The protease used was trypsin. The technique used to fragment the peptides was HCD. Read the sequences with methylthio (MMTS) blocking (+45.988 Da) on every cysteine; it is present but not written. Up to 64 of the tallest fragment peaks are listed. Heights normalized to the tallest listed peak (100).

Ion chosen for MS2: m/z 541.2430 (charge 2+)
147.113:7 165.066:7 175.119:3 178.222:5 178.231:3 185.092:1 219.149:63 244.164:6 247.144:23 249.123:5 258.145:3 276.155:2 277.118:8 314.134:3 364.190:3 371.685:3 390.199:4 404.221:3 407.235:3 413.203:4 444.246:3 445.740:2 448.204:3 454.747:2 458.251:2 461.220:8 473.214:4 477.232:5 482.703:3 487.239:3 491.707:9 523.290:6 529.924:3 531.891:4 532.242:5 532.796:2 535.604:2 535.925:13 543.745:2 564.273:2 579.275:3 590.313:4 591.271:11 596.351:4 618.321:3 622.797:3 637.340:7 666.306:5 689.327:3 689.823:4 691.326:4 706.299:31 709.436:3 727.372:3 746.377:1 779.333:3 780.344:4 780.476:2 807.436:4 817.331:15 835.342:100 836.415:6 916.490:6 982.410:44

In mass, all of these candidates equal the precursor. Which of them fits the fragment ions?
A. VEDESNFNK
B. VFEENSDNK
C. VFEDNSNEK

Answer: C
The counts of b and y ions that match are 3 for A, 6 for B and 10 for C.

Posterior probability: 99%
Labelled peaks: y7+ (835.342) | a2+ (219.149) | y8+ (982.410) | y6+ (706.299) | b2+ (247.144) | y7-H2O+ (817.331) | y5+ (591.271) | y8++ (491.707) | int. FE (277.118) | y1+ (147.113) | y4+ (477.232) | int. FE-CO (249.123) | precursor-H2O++ (532.242) | y3+ (390.199) | y2-H2O+ (258.145) | y8-H2O++ (482.703) | y2+ (276.155)